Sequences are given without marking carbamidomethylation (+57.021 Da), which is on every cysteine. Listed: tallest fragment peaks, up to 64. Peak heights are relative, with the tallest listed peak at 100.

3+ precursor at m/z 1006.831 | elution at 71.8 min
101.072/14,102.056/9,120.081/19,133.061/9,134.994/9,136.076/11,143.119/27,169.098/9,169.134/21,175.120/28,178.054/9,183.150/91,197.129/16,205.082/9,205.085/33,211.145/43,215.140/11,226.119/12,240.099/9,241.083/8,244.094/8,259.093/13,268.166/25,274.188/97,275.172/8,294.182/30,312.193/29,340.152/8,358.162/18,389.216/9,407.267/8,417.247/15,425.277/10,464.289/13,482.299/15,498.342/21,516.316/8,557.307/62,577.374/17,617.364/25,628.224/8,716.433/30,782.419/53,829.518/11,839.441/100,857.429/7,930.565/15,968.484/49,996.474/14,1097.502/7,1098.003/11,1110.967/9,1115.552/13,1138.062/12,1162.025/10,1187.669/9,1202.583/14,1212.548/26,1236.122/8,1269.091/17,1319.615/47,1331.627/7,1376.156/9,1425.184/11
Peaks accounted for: 175.120 is y1+, 274.188 is y2+, 389.216 is y3+, 557.307 is y5+, 782.419 is y7+, 839.441 is y8+, 968.484 is y9+, 1115.552 is y10+, 1202.583 is y11+, 1331.627 is y12+, 996.474 is y17++, 1097.502 is y19++, 1162.025 is y20++, 1212.548 is y21++, 1269.091 is y22++, 1319.615 is y23++, 1376.156 is y24++, 268.166 is b3+, 482.299 is b5+, 464.289 is b5-H2O+, 577.374 is b6-H2O+, 143.119 is a2+, 169.098 is internal-PA, 183.150 is internal-LP-CO, 197.129 is internal-IT-H2O, 211.145 is internal-LP, 215.140 is internal-IT, 226.119 is internal-PQ, 294.182 is internal-PIT-H2O, 312.193 is internal-PIT, 425.277 is internal-LPIT, 101.072 is imm Q, 102.056 is imm E, 120.081 is imm F, 1098.003 is y19++ 13C
Candidate sequences:
* GLPITITESDIREMMESFEGPQPADVR 99%
Calculated monoisotopic mass: 3017.4474 Da
Share of listed intensity explained: 72%
Organism: Homo sapiens
Stretches of unproven order: G1-P3, S9-D10, I11-M15, P21-Q22, P23-A24

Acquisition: The specimen is from Homo sapiens. Conditions of this sample: strain: U2OS; material: cells; method: Q Exactive HF; fraction: F2. The protease here was trypsin. Fragmentation was done with HCD.